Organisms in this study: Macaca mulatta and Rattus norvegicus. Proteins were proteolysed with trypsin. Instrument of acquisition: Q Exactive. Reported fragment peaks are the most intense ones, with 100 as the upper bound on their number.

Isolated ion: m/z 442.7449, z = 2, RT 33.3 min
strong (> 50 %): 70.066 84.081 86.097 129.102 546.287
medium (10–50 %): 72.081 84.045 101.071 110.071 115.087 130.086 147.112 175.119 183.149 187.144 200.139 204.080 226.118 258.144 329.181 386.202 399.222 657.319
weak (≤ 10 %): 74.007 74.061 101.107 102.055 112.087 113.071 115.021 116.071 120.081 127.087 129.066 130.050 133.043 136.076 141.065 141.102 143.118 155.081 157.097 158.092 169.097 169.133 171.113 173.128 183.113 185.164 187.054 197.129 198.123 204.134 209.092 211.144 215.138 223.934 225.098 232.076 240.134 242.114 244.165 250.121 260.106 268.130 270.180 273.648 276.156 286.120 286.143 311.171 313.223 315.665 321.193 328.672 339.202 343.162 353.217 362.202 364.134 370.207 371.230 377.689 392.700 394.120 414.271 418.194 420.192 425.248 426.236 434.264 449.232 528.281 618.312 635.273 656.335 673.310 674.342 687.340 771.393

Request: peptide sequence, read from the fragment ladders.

Precursor record: m/z 442.7449 | charge 2+ | neutral mass 883.475 Da.

y-ion series, C-terminus onward, starting at 19.018 (water plus a proton):
y1 147.112: +128.094 = K
y2 204.134: +57.022 = G
y4 362.202: +158.068 = a gap that could be A + S, or G + T
y5 449.232: +87.030 = S
y6 546.287: +97.055 = P
y7 674.342: +128.055 = Q
y8 771.393: +97.051 = P
Beyond the last y ion, up to the whole peptide (MH+): 113.09 = L/I

Start at 1.007 (a proton) and follow the b series from the N-terminus:
b2 211.144: +210.137 = a gap that could be L/I + P
b3 339.202: +128.058 = Q

So far the sequence reads LPQPS(158.068 Da)GK, with masses in place of the unread parts. Read L as L or I.

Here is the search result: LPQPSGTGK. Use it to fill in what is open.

- GT: calculated 158.069, observed 158.068
The whole peptide comes to 883.476 Da, against 883.475 measured.

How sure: secure, 99%
Peak identities:
147.112 y1
204.134 y2
362.202 y4
449.232 y5
546.287 y6
273.648 y6++
674.342 y7
771.393 y8
386.202 y8++
211.144 b2
339.202 b3
129.102 y1-H2O
130.086 y1-NH3
528.281 y6-H2O
656.335 y7-H2O
657.319 y7-NH3
328.672 y7-H2O++
377.689 y8-NH3++
321.193 b3-H2O
183.149 a2
242.114 internal PSG
343.162 internal PSGT
70.066 imm P
74.061 imm T
84.045 imm Q-NH3
84.081 imm K-NH3
86.097 imm L/I
101.071 imm Q
101.107 imm K